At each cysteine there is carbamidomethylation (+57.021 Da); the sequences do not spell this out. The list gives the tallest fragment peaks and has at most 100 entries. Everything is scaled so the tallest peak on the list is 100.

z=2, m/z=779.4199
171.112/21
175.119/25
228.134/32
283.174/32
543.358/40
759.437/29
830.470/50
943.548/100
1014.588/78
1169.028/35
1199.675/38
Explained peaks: 175.119 [y1 +R] | 543.358 [y5] | 759.437 [y7 +TD] | 830.470 [y8 +A] | 943.548 [y9 +L] | 1014.588 [y10 +A] | 1199.675 [y12 +NA] | 171.112 [b2 +VA] | 228.134 [b3 +G]
Candidate: VAGMNAALATDVGIVR (90%)
Mass error: -5.9 ppm | Share of listed intensity explained: 86% | Cleavages seen: 9 of 15 | Protein's organism: Pseudomonas aeruginosa | Precursor neutral mass: 1556.825 Da | Residues whose order the peaks leave open: V1-A2, N5-A6, T10-D11, V12-V15

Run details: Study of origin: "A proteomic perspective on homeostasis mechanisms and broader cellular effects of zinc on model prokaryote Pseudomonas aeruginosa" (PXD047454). Biological source: Pseudomonas aeruginosa PAO1. Experimental condition: material: cells; medium: M9 minimal medium; time: 16 h (mid-log phase). Digestion was done with trypsin. The experiment used Q Exactive as its mass spectrometer.